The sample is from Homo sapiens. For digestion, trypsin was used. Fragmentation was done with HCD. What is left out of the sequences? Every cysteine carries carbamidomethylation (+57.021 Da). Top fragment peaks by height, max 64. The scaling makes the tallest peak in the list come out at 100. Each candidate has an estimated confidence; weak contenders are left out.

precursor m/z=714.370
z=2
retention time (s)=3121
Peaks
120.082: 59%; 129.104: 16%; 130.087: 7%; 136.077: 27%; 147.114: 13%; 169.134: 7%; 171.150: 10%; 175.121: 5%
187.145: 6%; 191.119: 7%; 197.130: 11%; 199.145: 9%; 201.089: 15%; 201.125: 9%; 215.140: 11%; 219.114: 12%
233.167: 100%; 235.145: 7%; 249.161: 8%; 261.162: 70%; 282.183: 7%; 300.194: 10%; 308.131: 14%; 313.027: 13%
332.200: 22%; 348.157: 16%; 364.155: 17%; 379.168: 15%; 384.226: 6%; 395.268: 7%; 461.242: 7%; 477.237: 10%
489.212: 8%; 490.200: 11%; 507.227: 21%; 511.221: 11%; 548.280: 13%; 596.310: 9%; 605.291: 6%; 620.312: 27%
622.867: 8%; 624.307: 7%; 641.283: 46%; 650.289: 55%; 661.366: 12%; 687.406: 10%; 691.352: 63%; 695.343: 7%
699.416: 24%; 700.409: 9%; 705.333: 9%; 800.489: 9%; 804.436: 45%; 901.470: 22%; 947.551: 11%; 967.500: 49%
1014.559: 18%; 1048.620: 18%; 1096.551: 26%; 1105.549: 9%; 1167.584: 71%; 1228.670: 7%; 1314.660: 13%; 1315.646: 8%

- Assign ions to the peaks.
  a2 233.167
y10 1167.584
b2 261.162
y6 691.352
imm. F 120.082
y8 967.500
y7 804.436
imm. Y 136.077
y5 620.312
y9 1096.551
b3 332.200
y4 507.227
int. AEY 364.155
y1-H2O 129.104
int. FAE 348.157
int. AE 201.089
y1 147.114
y11 1314.660
int. FA 219.114
y4-NH3 490.200
int. FAEY 511.221
int. AEYI 477.237
a5 596.310
b4 461.242
y1-NH3 130.087
b5 624.307
int. FA-CO 191.119

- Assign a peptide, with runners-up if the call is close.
  IFAEYIAIQ[+0.9840]ACK
Confidence: 99%

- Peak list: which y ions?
  y1, y4, y5, y6, y7, y8, y9, y10 and y11.